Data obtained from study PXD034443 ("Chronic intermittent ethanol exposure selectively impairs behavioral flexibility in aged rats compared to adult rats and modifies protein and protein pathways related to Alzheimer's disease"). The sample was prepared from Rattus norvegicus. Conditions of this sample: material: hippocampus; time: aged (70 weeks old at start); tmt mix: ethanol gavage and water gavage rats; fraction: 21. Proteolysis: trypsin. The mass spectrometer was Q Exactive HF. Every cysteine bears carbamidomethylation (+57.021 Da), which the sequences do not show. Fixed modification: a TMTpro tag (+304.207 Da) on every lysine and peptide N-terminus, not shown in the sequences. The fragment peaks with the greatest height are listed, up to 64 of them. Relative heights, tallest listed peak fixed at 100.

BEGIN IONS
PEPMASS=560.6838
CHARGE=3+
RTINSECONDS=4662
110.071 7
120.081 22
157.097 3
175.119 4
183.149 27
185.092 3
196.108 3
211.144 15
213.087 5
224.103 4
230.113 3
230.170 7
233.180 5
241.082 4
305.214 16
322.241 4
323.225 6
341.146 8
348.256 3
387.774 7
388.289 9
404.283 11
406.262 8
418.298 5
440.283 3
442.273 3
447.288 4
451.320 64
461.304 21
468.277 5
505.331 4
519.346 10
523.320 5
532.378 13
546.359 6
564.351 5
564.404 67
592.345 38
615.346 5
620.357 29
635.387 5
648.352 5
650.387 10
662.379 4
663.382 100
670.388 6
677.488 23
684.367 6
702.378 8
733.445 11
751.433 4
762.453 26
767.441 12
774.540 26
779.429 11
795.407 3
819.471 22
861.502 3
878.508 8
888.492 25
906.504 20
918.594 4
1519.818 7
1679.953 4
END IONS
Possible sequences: {"VGMAVGSPLLK": "very high, 99%"}
Molecular formula: C64[13C]14H136N14[15N]4O19S
Monoisotopic mass: 1679.0301 Da
Precursor mass error: -0.3 ppm
Cleavages seen: 10 of 10
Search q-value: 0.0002
Source protein: Large ribosomal subunit protein mL66 (Mrps18a, F7FPP2)
Residues: 172-182
Species: Rattus norvegicus
Order not shown by the fragments: none
What each peak is: internal VG at 157.097, internal PL-CO at 183.149, internal SP at 185.092, internal PL at 211.144, cleaved tag at 305.214, y4²⁺ at 387.774, b1 at 404.283, y1 at 451.320, b2 at 461.304, a3 at 564.351, y2 at 564.404, b3 at 592.345, a4 at 635.387, b4 at 663.382, y3 at 677.488, b5 at 762.453, y4 at 774.540, b6 at 819.471, a7 at 878.508, b7-H2O at 888.492, b7 at 906.504, y6 at 918.594